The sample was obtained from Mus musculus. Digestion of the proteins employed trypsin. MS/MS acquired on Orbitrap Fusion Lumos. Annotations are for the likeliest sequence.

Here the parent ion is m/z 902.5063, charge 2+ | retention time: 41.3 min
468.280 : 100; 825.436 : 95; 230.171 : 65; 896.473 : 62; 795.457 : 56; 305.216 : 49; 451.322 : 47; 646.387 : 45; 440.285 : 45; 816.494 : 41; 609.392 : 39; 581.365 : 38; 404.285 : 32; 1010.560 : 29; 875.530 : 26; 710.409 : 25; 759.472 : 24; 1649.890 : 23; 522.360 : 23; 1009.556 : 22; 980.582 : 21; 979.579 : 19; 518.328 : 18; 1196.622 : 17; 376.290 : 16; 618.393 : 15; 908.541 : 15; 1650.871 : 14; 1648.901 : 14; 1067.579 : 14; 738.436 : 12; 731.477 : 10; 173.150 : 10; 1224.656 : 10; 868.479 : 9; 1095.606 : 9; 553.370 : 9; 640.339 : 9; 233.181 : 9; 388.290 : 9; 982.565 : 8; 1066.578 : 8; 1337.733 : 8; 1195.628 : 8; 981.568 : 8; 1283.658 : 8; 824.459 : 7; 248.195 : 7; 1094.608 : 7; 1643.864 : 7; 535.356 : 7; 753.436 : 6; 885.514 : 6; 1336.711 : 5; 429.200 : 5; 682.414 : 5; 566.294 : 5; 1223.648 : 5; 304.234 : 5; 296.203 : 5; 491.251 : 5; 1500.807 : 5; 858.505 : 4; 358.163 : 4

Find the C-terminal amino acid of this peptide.
Lysine, written K.

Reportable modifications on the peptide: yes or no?
Yes. Modification(s): a TMTpro tag on the N-terminus and a TMTpro tag on K11.

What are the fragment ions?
{"451.322": "y(1)", "522.360": "y(2)", "609.392": "y(3)", "738.436": "y(4)", "795.457": "y(5)", "908.541": "y(6)", "979.579": "y(7)", "1094.608": "y(8)", "1223.648": "y(9)", "468.280": "b(1)", "581.365": "b(2)", "710.409": "b(3)", "825.436": "b(4)", "896.473": "b(5)", "1009.556": "b(6)", "1066.578": "b(7)", "1195.628": "b(8)", "440.285": "a(1)", "553.370": "a(2)", "682.414": "a(3)", "868.479": "a(5)", "981.568": "a(6)", "358.163": "internal IED", "429.200": "internal IEDA", "305.216": "cleaved tag", "980.582": "y(7) isotope", "982.565": "a(6) isotope", "1095.606": "y(8) isotope"}

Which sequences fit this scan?
(tmtpro)-YIEDAIGESAK(tmtpro)
Match confidence: 0.99
Close rivals: none close

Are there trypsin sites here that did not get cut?
Missed cleavages: none.

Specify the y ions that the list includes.
y1, y2, y3, y4, y5, y6, y7, y8 and y9.